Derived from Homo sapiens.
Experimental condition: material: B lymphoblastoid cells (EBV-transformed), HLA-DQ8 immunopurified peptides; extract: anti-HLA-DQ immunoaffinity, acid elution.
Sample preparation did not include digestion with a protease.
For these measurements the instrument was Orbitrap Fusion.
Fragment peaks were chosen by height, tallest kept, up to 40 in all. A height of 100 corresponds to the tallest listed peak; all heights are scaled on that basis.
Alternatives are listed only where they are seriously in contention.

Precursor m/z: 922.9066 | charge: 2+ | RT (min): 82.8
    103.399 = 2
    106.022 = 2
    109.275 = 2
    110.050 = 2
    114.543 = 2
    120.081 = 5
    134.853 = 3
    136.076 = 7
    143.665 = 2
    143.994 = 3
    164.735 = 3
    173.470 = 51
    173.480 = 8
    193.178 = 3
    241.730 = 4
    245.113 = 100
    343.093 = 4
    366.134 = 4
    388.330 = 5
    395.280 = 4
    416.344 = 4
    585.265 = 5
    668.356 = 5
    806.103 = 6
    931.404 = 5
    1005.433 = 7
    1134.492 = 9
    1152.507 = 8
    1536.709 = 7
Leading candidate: NPPEFTAM[Oxidation]TFYGEVPE
Estimated confidence: high
Alternative assignments: none
Molecular formula: C84H117N17O28S
Precursor error: +0.6 ppm
Share of listed intensity explained: 55%
Backbone bonds with an ion: 4 of 15
Protein match: Cadherin-2 (CDH2, P19022)
Residues: 378-393
Organism: Homo sapiens
Peak labels: 120.081: imm F; 136.076: imm Y; 245.113: y2; 585.265: b5; 1005.433: b9; 1134.492: b10-H2O; 1152.507: b10; 1536.709: b14-CH4SO